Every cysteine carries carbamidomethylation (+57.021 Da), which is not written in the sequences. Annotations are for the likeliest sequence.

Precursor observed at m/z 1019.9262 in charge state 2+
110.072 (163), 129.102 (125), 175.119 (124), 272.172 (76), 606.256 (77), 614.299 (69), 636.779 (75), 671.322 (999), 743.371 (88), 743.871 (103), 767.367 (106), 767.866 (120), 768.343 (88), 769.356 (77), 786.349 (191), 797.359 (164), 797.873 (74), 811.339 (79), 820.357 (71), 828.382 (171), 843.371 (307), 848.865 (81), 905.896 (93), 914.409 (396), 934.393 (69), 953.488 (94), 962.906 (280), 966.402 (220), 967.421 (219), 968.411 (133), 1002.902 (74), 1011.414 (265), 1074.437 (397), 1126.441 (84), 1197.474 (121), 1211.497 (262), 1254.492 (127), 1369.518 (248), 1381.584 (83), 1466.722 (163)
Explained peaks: immonium H = 110.072, y(1) = 175.119, y(2) = 272.172, y(14)++ = 606.256, y(8) = 614.299, y(9) = 671.322, y(10) = 786.349, b(12)-NH3 = 811.339, y(20)++ = 820.357, y(11) = 843.371, y(21)++ = 848.865, y(12) = 914.409, y(24)++ = 934.393, y(25)++ = 962.906, precursor-NH3++ = 1011.414, y(13) = 1074.437, y(14) = 1211.497
Candidates, best first:
* NGGGGGGGGSGLHCAGN[Deamidated]GGGGGGGPR, probability 99%
Modifications: deamidation on N17; Molecular formula: C76H119N33O32S; Calculated mass: 2037.8420 Da; Mass error: -2.0 ppm; Backbone bonds with an ion: 13 of 25; Precursor neutral mass: 2037.838 Da; Order not fixed by the main ion series: G7-L12

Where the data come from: The sample originates from Homo sapiens. Sample conditions: run type: fraction series; strain: MHCC97H; material: cells; health: hepatocellular carcinoma; method: Q Exactive, data-dependent LC-MS/MS. MS2 fragmentation method: HCD.